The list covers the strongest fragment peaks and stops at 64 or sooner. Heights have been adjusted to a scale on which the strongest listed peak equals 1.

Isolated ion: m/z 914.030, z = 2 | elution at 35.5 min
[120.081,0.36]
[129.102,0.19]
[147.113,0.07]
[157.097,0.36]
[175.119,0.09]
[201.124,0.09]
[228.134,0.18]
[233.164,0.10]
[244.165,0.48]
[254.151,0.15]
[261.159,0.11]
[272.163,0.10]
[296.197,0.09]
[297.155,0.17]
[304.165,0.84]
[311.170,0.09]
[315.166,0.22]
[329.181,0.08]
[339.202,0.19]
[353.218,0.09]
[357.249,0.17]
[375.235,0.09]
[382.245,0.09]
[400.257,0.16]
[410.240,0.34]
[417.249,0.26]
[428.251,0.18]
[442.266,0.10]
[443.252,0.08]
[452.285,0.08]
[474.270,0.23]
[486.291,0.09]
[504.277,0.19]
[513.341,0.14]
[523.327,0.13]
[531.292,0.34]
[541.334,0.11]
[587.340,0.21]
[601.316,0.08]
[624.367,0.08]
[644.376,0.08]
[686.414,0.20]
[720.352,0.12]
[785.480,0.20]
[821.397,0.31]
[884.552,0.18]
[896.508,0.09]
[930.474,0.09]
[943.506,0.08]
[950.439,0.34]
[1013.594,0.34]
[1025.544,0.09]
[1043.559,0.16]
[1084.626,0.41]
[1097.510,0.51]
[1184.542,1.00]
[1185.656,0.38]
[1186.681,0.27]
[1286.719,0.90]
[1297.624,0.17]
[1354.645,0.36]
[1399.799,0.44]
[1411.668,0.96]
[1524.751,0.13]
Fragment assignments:
- 147.113: y1 +K
- 244.165: y2 +P
- 357.249: y3 +I
- 486.291: y4 +E
- 587.340: y5 +T
- 686.414: y6 +V
- 785.480: y7 +V
- 884.552: y8 +V
- 1013.594: y9 +E
- 1084.626: y10 +A
- 1286.719: y12 +TT
- 1399.799: y13 +L
- 157.097: b2 +GV
- 228.134: b3 +A
- 315.166: b4 +S
- 428.251: b5 +L
- 541.334: b6 +L
- 943.506: b10
- 297.155: b4-H2O
- 410.240: b5-H2O
- 523.327: b6-H2O
- 624.367: b7-H2O
- 129.102: a2
- 400.257: a5
- 513.341: a6
- 201.124: int. SL
- 254.151: int. ASL-H2O
- 272.163: int. ASL
- 443.252: int. VTEI
Assignment: GVASLLTTAEVVVTEIPK
Match confidence: 0.99
Runners-up: -
Modified residues: none; Formula: C82H143N19O27; Calculated mass: 1826.0401 Da; Bond coverage: 15 of 17; Protein's organism: Homo sapiens; Observed mass: 1826.045 Da; Stretches of unproven order: G1-V2

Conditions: Taxonomy: Homo sapiens. The sample: run type: fraction series; strain: HEK293; material: cells; fraction: 05. The peptide ions were fragmented by HCD.